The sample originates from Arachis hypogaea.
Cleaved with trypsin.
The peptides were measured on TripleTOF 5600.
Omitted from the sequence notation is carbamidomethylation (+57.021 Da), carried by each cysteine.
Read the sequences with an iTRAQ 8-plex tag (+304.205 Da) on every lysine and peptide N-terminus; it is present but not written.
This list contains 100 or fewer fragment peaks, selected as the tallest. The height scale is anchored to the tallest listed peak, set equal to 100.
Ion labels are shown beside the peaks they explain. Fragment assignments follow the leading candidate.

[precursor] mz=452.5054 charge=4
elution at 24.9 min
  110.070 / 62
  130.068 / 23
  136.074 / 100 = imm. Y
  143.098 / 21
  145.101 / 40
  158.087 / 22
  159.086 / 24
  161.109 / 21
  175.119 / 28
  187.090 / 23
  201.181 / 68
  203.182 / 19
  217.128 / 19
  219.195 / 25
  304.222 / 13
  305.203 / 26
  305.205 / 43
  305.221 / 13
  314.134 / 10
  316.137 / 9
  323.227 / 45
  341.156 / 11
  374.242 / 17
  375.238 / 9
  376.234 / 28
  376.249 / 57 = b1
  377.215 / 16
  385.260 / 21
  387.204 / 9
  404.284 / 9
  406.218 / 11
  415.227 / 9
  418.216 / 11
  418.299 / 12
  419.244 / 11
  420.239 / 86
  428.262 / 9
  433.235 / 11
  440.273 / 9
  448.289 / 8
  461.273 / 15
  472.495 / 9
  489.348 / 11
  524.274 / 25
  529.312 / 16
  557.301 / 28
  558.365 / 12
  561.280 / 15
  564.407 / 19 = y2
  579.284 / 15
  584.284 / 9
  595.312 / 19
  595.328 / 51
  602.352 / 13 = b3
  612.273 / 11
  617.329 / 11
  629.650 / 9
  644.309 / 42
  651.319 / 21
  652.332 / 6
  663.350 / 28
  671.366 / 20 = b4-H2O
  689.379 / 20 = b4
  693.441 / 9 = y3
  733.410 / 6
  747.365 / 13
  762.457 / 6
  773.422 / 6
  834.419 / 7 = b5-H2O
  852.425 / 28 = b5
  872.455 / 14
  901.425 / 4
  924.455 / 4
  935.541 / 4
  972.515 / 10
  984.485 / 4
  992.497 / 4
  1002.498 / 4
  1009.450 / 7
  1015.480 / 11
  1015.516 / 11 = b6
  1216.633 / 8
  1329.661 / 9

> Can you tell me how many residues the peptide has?
10 residues long.

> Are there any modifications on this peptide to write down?
None.

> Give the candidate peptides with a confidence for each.
APESYYVELK (confidence 0.99)